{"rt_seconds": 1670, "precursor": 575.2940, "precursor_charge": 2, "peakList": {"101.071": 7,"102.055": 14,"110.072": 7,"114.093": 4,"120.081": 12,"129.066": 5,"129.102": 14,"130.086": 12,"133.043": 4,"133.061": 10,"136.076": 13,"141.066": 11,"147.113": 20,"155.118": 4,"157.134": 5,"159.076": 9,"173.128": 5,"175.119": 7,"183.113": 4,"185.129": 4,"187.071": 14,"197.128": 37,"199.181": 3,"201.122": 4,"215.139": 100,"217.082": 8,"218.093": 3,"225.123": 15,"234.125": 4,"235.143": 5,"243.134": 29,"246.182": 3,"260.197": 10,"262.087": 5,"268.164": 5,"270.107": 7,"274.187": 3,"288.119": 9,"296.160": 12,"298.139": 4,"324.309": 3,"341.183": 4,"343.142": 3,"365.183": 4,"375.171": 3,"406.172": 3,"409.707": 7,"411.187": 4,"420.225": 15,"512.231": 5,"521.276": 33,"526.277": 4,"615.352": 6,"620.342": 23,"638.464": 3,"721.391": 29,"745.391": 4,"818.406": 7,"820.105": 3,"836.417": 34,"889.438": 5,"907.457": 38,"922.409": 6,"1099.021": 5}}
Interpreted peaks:
mz,ion
102.055,a1
129.102,y1-18
130.086,y1-17
133.043,immonium C(cam)
147.113,y1
157.134,internal LA-28
159.076,internal AD-28
173.128,internal TV-28
183.113,internal TV-18
185.129,internal LA
187.071,internal AD
201.122,internal TV
215.139,a2
217.082,internal DT
225.123,b2-18
243.134,b2
260.197,y2
262.087,internal TC(+57.02)
270.107,internal ADT-18
288.119,internal ADT
296.160,b3-18
375.171,internal TC(+57.02)I
409.707,y7-18^2
411.187,b4-18
420.225,y3
512.231,b5-18
521.276,y4
620.342,y5
721.391,y6
818.406,y7-18
836.417,y7
889.438,y8-18
907.457,y8
Best hit: ELADTVTC(+57.02)IK
Certainty: 0.99
Other contenders: none
Modified residues: carbamidomethylation on C8; Molecular formula: C48H84N12O18S; Precursor error: -1.1 ppm; Matched intensity: 72%; Bonds covered: 8 of 9; Observed mass: 1148.573 Da

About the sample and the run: Proteins were digested with trypsin. Setup: Q Exactive HF, HCD.